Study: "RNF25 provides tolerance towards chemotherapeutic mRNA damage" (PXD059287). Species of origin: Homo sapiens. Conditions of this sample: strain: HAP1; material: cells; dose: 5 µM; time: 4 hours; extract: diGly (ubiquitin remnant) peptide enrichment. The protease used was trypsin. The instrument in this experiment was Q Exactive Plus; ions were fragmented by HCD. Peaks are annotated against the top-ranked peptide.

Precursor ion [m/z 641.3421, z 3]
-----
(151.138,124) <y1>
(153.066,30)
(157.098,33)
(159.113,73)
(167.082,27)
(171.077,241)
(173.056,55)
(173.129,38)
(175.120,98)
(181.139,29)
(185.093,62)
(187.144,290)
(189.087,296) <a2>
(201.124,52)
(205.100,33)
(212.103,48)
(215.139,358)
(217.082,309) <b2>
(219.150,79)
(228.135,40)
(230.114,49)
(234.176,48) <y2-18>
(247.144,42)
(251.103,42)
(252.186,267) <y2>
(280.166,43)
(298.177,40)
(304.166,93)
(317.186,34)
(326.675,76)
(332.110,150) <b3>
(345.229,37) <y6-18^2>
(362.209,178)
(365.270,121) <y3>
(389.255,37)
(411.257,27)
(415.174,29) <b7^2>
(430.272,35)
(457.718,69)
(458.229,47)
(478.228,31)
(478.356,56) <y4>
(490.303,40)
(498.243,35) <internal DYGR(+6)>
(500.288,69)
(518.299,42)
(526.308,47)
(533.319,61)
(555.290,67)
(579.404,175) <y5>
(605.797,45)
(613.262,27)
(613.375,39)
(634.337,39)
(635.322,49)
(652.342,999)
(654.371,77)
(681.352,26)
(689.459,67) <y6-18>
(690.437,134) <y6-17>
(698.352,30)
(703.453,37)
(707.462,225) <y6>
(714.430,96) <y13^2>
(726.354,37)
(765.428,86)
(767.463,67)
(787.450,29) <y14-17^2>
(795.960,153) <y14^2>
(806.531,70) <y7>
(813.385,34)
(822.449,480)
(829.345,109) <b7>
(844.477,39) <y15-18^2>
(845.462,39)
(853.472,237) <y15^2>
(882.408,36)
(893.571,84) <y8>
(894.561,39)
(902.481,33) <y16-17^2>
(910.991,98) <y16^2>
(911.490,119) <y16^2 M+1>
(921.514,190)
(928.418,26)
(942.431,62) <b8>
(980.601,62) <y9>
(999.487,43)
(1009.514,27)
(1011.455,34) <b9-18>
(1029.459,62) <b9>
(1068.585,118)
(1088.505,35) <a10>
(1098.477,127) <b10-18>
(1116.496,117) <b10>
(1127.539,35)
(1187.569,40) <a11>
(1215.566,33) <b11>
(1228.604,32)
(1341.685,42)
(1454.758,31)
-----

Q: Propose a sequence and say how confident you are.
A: TDDYGR(+6)DLSSVQTLLTK(+4)
Certainty: 0.99
Alternatives: none found

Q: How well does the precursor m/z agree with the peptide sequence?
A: Calculated m/z: 641.3419; error: +0.4 ppm.

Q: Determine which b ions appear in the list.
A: b2, b3, b7, b8, b9, b10 and b11.

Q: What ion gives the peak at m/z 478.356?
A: It is y4 at m/z 478.356: the last 4 residues (LLTK), charge 1+.

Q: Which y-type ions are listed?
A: y1, y2, y3, y4, y5, y6, y7, y8, y9, y13, y14, y15 and y16.